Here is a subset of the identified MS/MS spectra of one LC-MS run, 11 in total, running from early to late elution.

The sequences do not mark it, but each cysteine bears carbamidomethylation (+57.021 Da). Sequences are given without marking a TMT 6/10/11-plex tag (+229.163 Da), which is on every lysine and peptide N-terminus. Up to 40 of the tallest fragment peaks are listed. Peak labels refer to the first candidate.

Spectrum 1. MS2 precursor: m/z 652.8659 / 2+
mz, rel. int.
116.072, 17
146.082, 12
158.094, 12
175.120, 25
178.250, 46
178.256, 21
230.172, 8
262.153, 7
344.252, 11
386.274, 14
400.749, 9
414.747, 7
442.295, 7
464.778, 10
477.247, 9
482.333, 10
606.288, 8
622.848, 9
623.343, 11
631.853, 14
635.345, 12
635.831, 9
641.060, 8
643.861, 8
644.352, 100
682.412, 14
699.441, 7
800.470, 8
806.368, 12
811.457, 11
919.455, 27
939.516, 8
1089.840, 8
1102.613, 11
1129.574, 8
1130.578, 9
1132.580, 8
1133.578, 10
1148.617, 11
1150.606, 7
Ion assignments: 175.120 -> y1; 262.153 -> y2; 477.247 -> y4; 606.288 -> y5; 806.368 -> y7; 919.455 -> y8; 386.274 -> b1; 699.441 -> b4; 414.747 -> b5++; 158.094 -> y1-NH3; 482.333 -> b2-NH3; 682.412 -> b4-NH3; 811.457 -> b5-NH3; 939.516 -> b6-NH3; 643.861 -> precursor-H2O++; 644.352 -> precursor-NH3++; 230.172 -> cleaved tag
Peptide candidates:
1. RIAEEQSSR (prob. 99%)
Molecular formula: C50[13C]4H94N17[15N]O19; Precursor error: +9.6 ppm; Explained intensity: 51%; Cleavages seen: 6 of 8

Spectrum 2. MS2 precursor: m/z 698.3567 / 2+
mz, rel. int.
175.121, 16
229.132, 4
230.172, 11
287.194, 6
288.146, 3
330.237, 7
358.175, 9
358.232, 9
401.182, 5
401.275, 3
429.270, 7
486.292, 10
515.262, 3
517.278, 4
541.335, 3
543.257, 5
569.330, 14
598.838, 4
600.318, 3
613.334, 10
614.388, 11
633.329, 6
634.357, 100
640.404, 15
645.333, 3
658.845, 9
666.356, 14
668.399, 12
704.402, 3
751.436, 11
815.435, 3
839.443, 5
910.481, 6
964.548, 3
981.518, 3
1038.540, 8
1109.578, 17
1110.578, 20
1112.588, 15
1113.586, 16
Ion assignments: 175.121 -> y1; 517.278 -> y4; 287.194 -> b1; 358.232 -> b2; 429.270 -> b3; 486.292 -> b4; 633.329 -> b5; 401.182 -> y3-NH3; 600.318 -> y5-CH4SO; 569.330 -> b5-CH4SO; 668.399 -> b6-CH4SO; 815.435 -> b7-CH4SO; 330.237 -> a2; 401.275 -> a3; 666.356 -> precursor-CH4SO++; 230.172 -> cleaved tag
Peptide candidates:
1. GAAGM[Oxidation]VM[Oxidation]VNER (prob. 99%)
Molecular formula: C53[13C]4H99N16[15N]O19S2; Precursor error: +10.0 ppm; Explained intensity: 31%; Cleavages seen: 7 of 10

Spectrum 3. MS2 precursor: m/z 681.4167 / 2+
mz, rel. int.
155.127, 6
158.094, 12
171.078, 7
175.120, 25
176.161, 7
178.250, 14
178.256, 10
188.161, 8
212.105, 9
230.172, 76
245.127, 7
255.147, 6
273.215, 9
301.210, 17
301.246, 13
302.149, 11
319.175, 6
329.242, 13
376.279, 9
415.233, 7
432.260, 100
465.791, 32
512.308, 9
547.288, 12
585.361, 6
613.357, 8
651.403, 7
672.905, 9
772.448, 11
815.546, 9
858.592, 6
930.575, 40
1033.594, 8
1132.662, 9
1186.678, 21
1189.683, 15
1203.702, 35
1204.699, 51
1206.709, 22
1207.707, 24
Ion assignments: 175.120 -> y1; 319.175 -> y3; 432.260 -> y4; 547.288 -> y5; 1033.594 -> y7; 329.242 -> b1; 815.546 -> b3; 930.575 -> b4; 465.791 -> b4++; 158.094 -> y1-NH3; 245.127 -> y2-NH3; 302.149 -> y3-NH3; 415.233 -> y4-NH3; 585.361 -> b7-H2O++; 301.246 -> a1; 672.905 -> precursor-NH3++; 230.172 -> cleaved tag
Peptide candidates:
1. VKEDLGSR (prob. 99%)
Molecular formula: C53[13C]8H106N14[15N]2O18; Precursor error: +8.0 ppm; Explained intensity: 55%; Cleavages seen: 5 of 7

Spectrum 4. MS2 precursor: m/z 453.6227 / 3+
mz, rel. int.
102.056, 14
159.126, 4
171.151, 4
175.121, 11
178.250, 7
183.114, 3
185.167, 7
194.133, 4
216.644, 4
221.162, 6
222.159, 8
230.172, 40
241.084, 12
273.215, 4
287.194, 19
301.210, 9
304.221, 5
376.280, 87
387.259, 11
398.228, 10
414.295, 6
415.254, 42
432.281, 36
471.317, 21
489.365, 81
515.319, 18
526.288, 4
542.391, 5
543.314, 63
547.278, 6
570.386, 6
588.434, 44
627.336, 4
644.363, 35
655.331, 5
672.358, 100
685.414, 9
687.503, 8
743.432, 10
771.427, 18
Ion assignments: 376.280 -> y1; 489.365 -> y2; 588.434 -> y3; 687.503 -> y4; 287.194 -> b1; 415.254 -> b2; 543.314 -> b3; 672.358 -> b4; 771.427 -> b5; 398.228 -> b2-NH3; 526.288 -> b3-NH3; 655.331 -> b4-NH3; 387.259 -> a2; 515.319 -> a3; 644.363 -> a4; 743.432 -> a5; 102.056 -> immonium E; 230.172 -> cleaved tag
Peptide candidates:
1. GQQEVVIK (prob. 99%)
Molecular formula: C55[13C]8H109N13[15N]2O17; Precursor error: +9.4 ppm; Explained intensity: 77%; Cleavages seen: 7 of 7

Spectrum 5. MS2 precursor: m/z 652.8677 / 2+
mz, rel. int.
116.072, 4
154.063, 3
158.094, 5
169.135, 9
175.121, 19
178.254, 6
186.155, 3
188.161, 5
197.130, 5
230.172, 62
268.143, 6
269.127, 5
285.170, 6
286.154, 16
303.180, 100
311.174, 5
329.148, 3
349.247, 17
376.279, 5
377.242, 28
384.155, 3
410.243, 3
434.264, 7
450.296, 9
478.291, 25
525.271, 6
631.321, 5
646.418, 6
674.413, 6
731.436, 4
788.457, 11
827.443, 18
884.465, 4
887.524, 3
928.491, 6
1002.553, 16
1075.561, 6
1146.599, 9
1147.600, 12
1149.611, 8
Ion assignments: 175.121 -> y1; 303.180 -> y2; 631.321 -> y6; 827.443 -> y8; 928.491 -> y9; 377.242 -> b1; 478.291 -> b2; 674.413 -> b4; 731.436 -> b5; 788.457 -> b6; 887.524 -> b7; 1002.553 -> b8; 158.094 -> y1-NH3; 285.170 -> y2-H2O; 286.154 -> y2-NH3; 349.247 -> a1; 450.296 -> a2; 646.418 -> a4; 169.135 -> int PV-CO; 197.130 -> int PV; 311.174 -> int PVGG; 329.148 -> int GGVD; 410.243 -> int PVGGV; 525.271 -> int PVGGVD; 230.172 -> cleaved tag
Peptide candidates:
1. FTPVGGVDQR (prob. 99%)
Molecular formula: C55[13C]4H94N15[15N]O17; Precursor error: +9.3 ppm; Explained intensity: 82%; Cleavages seen: 8 of 9

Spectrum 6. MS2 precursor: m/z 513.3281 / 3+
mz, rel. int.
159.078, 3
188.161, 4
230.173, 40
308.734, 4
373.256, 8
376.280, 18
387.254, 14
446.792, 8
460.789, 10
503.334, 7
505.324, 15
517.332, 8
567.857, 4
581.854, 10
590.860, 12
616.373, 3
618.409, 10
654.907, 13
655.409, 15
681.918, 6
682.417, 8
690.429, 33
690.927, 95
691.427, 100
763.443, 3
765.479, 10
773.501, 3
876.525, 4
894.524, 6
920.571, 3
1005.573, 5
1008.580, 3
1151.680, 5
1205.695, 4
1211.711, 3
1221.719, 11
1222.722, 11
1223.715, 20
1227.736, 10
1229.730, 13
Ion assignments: 376.280 -> y1; 505.324 -> y2; 618.409 -> y3; 765.479 -> y4; 894.524 -> y5; 773.501 -> b3; 387.254 -> b3++; 920.571 -> b4; 460.789 -> b4++; 517.332 -> b5++; 581.854 -> b6++; 230.173 -> cleaved tag
Peptide candidates:
1. GKEFLEK (prob. 99%)
Molecular formula: C63[13C]12H123N12[15N]3O18; Precursor error: +9.1 ppm; Explained intensity: 26%; Cleavages seen: 5 of 6

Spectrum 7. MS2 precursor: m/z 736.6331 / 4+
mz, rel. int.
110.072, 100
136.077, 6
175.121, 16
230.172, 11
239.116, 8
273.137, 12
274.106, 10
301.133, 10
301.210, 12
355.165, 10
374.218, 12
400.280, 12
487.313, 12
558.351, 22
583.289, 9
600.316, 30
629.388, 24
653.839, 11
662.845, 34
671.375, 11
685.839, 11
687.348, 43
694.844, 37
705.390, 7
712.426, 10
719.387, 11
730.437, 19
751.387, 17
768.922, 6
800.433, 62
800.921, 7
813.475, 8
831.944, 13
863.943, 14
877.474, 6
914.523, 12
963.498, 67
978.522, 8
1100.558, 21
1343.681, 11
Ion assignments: 175.121 -> y1; 374.218 -> y3; 600.316 -> y5; 687.348 -> y6; 800.433 -> y7; 963.498 -> y8; 1100.558 -> y9; 1343.681 -> y12; 301.210 -> b1; 400.280 -> b2; 487.313 -> b3; 558.351 -> b4; 629.388 -> b5; 730.437 -> b6; 877.474 -> b7; 978.522 -> b8; 694.844 -> b12++; 751.387 -> b13++; 800.921 -> b14++; 583.289 -> y5-NH3; 712.426 -> b6-H2O; 813.475 -> b7-CH4SO; 914.523 -> b8-CH4SO; 685.839 -> b12-H2O++; 863.943 -> b16-H2O++; 239.116 -> int TH; 273.137 -> int HY-CO; 274.106 -> int TGD; 301.133 -> int HY; 355.165 -> int PEQ; 110.072 -> immonium H; 136.077 -> immonium Y; 230.172 -> cleaved tag
Peptide candidates:
1. AVSAATM[Oxidation]THTGDIVGSVHYLSPEQAR (prob. 99%)
Molecular formula: C123[13C]4H204N35[15N]O42S; Precursor error: +9.3 ppm; Explained intensity: 88%; Cleavages seen: 18 of 25

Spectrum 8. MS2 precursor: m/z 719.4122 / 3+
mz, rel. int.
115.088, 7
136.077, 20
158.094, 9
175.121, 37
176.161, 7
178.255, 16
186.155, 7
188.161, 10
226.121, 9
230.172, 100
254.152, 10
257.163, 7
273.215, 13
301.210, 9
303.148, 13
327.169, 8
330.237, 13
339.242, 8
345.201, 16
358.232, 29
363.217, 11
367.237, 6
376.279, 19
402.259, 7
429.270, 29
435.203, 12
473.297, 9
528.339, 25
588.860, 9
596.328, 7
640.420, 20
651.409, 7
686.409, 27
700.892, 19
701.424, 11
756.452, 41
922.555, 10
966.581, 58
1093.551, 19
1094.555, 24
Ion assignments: 175.121 -> y1; 640.420 -> y6; 966.581 -> y9; 700.892 -> y12++; 358.232 -> b1; 429.270 -> b2; 528.339 -> b3; 756.452 -> b5; 158.094 -> y1-NH3; 257.163 -> y2-NH3; 330.237 -> a1; 226.121 -> int PQ; 254.152 -> int PVG; 327.169 -> int PQT; 367.237 -> int PVGI; 435.203 -> int DYR; 136.077 -> immonium Y; 230.172 -> cleaved tag
Peptide candidates:
1. QAVLDYRDPQTPVGIVR (prob. 90%)
Molecular formula: C93[13C]4H159N26[15N]O28; Precursor error: +9.0 ppm; Explained intensity: 63%; Cleavages seen: 7 of 16

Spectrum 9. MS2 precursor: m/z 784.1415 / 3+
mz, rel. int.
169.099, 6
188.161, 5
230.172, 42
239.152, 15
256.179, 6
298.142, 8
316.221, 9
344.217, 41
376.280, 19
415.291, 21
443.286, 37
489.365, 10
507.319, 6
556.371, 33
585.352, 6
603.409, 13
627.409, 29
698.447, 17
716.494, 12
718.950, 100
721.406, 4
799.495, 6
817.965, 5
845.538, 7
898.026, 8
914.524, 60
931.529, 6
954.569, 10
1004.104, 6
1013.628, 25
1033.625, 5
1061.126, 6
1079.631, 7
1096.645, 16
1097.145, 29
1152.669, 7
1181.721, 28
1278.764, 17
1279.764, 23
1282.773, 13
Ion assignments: 376.280 -> y1; 489.365 -> y2; 603.409 -> y3; 716.494 -> y4; 845.538 -> y5; 1013.628 -> y7; 507.319 -> y7++; 1181.721 -> y9; 718.950 -> y11++; 898.026 -> y15++; 954.569 -> y16++; 1004.104 -> y17++; 344.217 -> b1; 443.286 -> b2; 556.371 -> b3; 627.409 -> b4; 698.447 -> b5; 799.495 -> b6; 914.524 -> b7; 585.352 -> b9++; 817.965 -> b14++; 931.529 -> b16++; 1152.669 -> b9-NH3; 316.221 -> a1; 415.291 -> a2; 169.099 -> int PA; 256.179 -> int VR; 298.142 -> int PAE; 230.172 -> cleaved tag
Peptide candidates:
1. NVLAATDVRPAPAELNLK (prob. 99%)
Molecular formula: C99[13C]8H182N26[15N]2O30; Precursor error: +10.2 ppm; Explained intensity: 81%; Cleavages seen: 14 of 17

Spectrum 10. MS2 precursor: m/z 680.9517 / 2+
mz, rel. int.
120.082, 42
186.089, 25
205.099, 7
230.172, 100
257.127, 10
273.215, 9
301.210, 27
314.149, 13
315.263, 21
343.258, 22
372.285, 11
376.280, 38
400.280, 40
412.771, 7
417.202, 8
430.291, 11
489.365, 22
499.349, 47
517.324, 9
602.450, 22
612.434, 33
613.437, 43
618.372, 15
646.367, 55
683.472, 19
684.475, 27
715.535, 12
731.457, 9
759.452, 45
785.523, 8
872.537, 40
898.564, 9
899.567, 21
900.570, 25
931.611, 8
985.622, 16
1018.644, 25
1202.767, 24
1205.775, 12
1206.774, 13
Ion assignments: 376.280 -> y1; 489.365 -> y2; 602.450 -> y3; 715.535 -> y4; 931.611 -> y6; 1018.644 -> y7; 343.258 -> b1; 430.291 -> b2; 517.324 -> b3; 646.367 -> b4; 759.452 -> b5; 872.537 -> b6; 985.622 -> b7; 315.263 -> a1; 618.372 -> a4; 731.457 -> a5; 417.202 -> int SSEI; 230.172 -> cleaved tag
Peptide candidates:
1. ISSEILIK (prob. 99%)
Molecular formula: C57[13C]8H115N11[15N]2O17; Precursor error: +10.7 ppm; Explained intensity: 50%; Cleavages seen: 7 of 7

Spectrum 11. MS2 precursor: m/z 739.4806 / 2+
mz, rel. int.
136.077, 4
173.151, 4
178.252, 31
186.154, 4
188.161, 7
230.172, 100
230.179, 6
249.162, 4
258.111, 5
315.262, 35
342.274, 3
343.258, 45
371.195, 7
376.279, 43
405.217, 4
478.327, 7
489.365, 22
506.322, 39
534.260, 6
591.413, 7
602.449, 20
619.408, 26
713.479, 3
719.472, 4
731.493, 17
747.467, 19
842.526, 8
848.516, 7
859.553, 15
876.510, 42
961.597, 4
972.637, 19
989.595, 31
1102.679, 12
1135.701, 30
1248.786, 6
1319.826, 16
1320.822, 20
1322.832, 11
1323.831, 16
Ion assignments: 376.279 -> y1; 489.365 -> y2; 602.449 -> y3; 731.493 -> y4; 859.553 -> y5; 972.637 -> y6; 1135.701 -> y7; 343.258 -> b1; 506.322 -> b2; 619.408 -> b3; 747.467 -> b4; 876.510 -> b5; 989.595 -> b6; 1102.679 -> b7; 713.479 -> y4-H2O; 842.526 -> y5-NH3; 315.262 -> a1; 478.327 -> a2; 591.413 -> a3; 719.472 -> a4; 848.516 -> a5; 961.597 -> a6; 258.111 -> int QE; 371.195 -> int LQE; 405.217 -> int YLQ; 534.260 -> int YLQE; 136.077 -> immonium Y; 230.172 -> cleaved tag
Peptide candidates:
1. IYLQELIK (prob. 99%)
Molecular formula: C65[13C]8H122N12[15N]2O17; Precursor error: +9.8 ppm; Explained intensity: 82%; Cleavages seen: 7 of 7

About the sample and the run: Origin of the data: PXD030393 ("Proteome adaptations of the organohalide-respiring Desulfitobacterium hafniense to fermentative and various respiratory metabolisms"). Species: Desulfitobacterium hafniense DCB-2. The sample: strain: DCB-2; material: cells; extract: OFF-Gel peptide fraction; fraction: 07. Digestion protease: trypsin. For these measurements the instrument was Orbitrap Fusion Lumos and fragmentation was done by HCD.